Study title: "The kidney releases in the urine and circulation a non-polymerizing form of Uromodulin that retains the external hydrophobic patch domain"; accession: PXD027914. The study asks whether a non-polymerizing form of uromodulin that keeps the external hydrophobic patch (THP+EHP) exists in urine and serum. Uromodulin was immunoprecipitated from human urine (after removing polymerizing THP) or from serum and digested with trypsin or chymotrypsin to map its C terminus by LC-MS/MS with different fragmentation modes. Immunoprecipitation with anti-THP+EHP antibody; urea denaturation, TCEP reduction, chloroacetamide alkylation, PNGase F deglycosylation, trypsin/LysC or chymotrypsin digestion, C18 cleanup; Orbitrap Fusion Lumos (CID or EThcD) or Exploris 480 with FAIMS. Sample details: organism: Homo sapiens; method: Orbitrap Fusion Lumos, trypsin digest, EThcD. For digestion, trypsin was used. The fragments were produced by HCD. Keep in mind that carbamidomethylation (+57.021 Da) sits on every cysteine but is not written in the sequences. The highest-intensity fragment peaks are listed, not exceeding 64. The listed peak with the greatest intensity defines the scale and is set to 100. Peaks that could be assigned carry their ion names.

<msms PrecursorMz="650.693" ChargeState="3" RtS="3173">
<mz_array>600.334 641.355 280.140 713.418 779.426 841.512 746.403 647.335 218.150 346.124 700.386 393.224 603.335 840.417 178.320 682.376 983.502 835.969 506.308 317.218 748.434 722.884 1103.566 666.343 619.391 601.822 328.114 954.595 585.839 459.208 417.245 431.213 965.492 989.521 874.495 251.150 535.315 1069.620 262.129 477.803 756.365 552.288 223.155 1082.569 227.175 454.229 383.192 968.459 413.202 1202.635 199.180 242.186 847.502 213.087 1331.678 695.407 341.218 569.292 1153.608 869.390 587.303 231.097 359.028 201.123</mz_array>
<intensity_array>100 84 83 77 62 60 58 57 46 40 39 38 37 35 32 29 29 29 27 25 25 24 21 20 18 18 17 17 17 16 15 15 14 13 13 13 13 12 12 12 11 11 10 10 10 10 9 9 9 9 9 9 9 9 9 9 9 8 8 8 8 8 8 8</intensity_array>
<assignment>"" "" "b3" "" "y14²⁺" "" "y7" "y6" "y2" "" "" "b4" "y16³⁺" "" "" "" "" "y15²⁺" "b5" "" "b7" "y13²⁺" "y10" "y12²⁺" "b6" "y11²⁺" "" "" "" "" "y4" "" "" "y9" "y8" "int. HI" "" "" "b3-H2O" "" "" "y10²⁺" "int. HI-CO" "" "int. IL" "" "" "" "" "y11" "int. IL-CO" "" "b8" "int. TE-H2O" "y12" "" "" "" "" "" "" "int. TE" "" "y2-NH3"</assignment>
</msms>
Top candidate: AAHILIEVNDKVTEAQAK (very high, 99%)
PTMs: none | Calculated monoisotopic mass: 1949.0582 Da | Order not fixed by the main ion series: T13-E14, A15-Q16, A17-K18